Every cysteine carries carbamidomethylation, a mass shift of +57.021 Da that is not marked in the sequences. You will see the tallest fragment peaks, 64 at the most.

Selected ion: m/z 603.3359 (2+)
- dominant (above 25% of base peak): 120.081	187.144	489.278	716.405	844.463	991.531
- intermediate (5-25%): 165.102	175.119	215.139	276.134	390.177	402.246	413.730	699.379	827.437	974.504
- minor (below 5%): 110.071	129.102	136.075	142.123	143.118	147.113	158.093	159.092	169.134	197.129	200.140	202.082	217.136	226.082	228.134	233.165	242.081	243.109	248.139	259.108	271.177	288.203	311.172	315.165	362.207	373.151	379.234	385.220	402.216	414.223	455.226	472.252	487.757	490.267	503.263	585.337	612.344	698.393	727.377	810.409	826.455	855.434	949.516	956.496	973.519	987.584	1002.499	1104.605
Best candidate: TIFQNISNLR
Certainty: 99%
Theoretical neutral mass: 1204.6564 Da | Precursor mass error: +0.7 ppm | Intensity explained: 89% | Bonds covered: 8 of 9 | Source protein: Bridging integrator 2 (BIN2, Q9UBW5) | Residues: 208-217 | Organism: Homo sapiens | Observed mass: 1204.657 Da | Stretches of unproven order: N5-I6
Peak labels: 175.119 = y1 +R, 288.203 = y2 +L, 402.246 = y3 +N, 489.278 = y4 +S, 716.405 = y6 +NI, 844.463 = y7 +Q, 991.531 = y8 +F, 1104.605 = y9 +I, 215.139 = b2 +TI, 362.207 = b3 +F, 490.267 = b4 +Q, 158.093 = y1-17, 271.177 = y2-17, 385.220 = y3-17, 585.337 = y5-17, 698.393 = y6-18, 826.455 = y7-18, 827.437 = y7-17, 413.730 = y7-18^2+, 414.223 = y7-17^2+, 973.519 = y8-18, 974.504 = y8-17, 487.757 = y8-17^2+, 197.129 = b2-18, 472.252 = b4-18, 699.379 = b6-18, 187.144 = a2, 200.140 = NI-28 internal, 202.082 = SN internal, 228.134 = NI internal, 243.109 = QN internal, 248.139 = FQ-28 internal, 276.134 = FQ internal, 315.165 = NIS internal, 390.177 = FQN internal, 503.263 = IFQN internal, 120.081 = imm. F

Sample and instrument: Species of origin: Homo sapiens. Fragmentation by HCD.